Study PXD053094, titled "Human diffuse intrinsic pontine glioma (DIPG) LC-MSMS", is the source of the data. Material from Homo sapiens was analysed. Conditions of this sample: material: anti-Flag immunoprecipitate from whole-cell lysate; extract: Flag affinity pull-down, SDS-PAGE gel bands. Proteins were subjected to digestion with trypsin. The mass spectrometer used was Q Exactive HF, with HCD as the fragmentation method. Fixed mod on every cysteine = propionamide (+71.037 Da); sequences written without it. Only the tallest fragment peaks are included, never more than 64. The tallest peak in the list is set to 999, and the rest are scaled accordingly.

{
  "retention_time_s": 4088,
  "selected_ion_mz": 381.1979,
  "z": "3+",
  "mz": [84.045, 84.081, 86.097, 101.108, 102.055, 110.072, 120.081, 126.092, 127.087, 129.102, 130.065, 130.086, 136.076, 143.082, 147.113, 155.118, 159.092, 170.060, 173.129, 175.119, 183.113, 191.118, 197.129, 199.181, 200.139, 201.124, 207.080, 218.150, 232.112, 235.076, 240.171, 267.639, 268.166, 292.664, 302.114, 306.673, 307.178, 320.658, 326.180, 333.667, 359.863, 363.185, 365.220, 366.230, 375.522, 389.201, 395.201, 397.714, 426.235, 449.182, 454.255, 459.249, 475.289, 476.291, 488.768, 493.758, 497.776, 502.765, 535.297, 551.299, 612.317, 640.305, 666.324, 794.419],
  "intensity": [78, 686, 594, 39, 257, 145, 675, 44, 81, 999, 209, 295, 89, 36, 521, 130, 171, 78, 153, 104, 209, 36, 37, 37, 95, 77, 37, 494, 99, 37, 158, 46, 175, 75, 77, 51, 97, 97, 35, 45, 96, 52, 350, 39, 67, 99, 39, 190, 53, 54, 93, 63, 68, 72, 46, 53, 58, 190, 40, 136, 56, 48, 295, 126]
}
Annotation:
147.113,y1
218.150,y2
365.220,y3
183.113,y3^2
551.299,y4
666.324,y5
333.667,y5^2
794.419,y6
397.714,y6^2
454.255,y7^2
497.776,y8^2
235.076,b2
129.102,y1-H2O
130.086,y1-NH3
200.139,y2-H2O
201.124,y2-NH3
267.639,y4-NH3^2
389.201,y6-NH3^2
488.768,y8-H2O^2
207.080,a2
359.863,precursor-CH4SO^3
375.522,precursor-NH3^3
302.114,internal DW
449.182,internal DWF
84.081,K-NH3 immonium
86.097,L/I immonium
101.108,K immonium
120.081,F immonium
159.092,W immonium
Ranking:
* M(ox)SLKDWFAK	secure
Elemental formula: C53H80N12O14S; Intensity explained: 69%; Cleavages seen: 8 of 8; From protein: Transcription elongation factor SPT5 (SUPT5H, O00267); Location: 320-328; Species: Homo sapiens; Precursor neutral mass: 1140.572 Da